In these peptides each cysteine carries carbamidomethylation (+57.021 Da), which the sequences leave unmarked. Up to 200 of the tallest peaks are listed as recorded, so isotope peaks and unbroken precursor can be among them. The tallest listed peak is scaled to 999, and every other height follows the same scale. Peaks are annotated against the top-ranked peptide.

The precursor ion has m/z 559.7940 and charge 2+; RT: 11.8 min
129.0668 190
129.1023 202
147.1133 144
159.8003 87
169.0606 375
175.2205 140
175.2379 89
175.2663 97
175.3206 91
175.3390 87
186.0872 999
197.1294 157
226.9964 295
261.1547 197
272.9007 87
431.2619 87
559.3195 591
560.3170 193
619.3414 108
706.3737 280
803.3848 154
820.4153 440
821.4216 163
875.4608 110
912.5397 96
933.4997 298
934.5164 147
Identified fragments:
ion	m/z
y1 +K	147.1133
y2 +N	261.1547
y4 +GL	431.2619
y6 +TS	619.3414
y7 +S	706.3737
y8 +N	820.4153
y9 +I	933.4997
b2 +GQ	186.0872
y1-H2O	129.1023
y8-NH3	803.3848
b2-NH3	169.0606
y8 M+1	821.4216
Putative peptide: GQINSTSGLNK - 99%
PTMs: none
Theoretical neutral mass: 1117.5728 Da
Intensity explained: 58%
Species: Homo sapiens
Order not shown by the fragments: G1-Q2, T6-S7, G8-L9

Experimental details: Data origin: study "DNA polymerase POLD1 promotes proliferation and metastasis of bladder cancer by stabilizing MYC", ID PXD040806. Material from Homo sapiens was analysed. 293T cells transfected with Flag-Vector or Flag-POLD1 for 24 h, anti-Flag IP; on-bead SDC/TCEP/CAA reduction, alkylation and elution, trypsin digestion, desalting; Orbitrap Exploris 480 LC-MS, MaxQuant MaxLFQ label-free quantification. Sample conditions: strain: HEK 293T; material: cells; extract: anti-Flag immunoprecipitate. Cleavage enzyme: trypsin. Which instrument and fragmentation? Orbitrap Exploris 480 and HCD.